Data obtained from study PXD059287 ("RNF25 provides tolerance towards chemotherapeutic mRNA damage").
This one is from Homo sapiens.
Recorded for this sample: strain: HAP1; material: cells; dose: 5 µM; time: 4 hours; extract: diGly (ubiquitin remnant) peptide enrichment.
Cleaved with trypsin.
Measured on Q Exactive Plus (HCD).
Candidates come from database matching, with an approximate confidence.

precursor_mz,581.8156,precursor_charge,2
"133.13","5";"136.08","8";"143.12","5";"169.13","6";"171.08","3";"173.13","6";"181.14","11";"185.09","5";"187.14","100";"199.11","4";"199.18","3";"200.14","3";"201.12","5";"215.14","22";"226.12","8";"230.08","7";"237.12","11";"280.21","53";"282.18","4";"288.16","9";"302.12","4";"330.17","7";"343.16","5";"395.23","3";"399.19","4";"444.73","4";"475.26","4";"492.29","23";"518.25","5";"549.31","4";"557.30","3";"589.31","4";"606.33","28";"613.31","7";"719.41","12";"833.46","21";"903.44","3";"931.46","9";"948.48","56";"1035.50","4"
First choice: TLDNLNPDVR[Label:13C(6)] (prob. 99%)
Molecular formula: C42[13C]6H81N15O18 | Calculated monoisotopic mass: 1161.6085 Da | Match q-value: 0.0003 | Taxon: Homo sapiens | Precursor neutral mass: 1161.617 Da
Peak labels:
"133.13","5" ?;"136.08","8" ?;"143.12","5" ?;"169.13","6" ?;"171.08","3" ?;"173.13","6" ?;"181.14","11" y1;"185.09","5" ?;"187.14","100" a2;"199.11","4" ?;"199.18","3" ?;"200.14","3" ?;"201.12","5" ?;"215.14","22" b2;"226.12","8" ?;"230.08","7" internal DN;"237.12","11" ?;"280.21","53" y2;"282.18","4" ?;"288.16","9" ?;"302.12","4" ?;"330.17","7" b3;"343.16","5" internal LDN;"395.23","3" y3;"399.19","4" ?;"444.73","4" ?;"475.26","4" y4-NH3;"492.29","23" y4;"518.25","5" ?;"549.31","4" ?;"557.30","3" b5;"589.31","4" y5-NH3;"606.33","28" y5;"613.31","7" ?;"719.41","12" y6;"833.46","21" y7;"903.44","3" ?;"931.46","9" y8-NH3;"948.48","56" y8;"1035.50","4" ?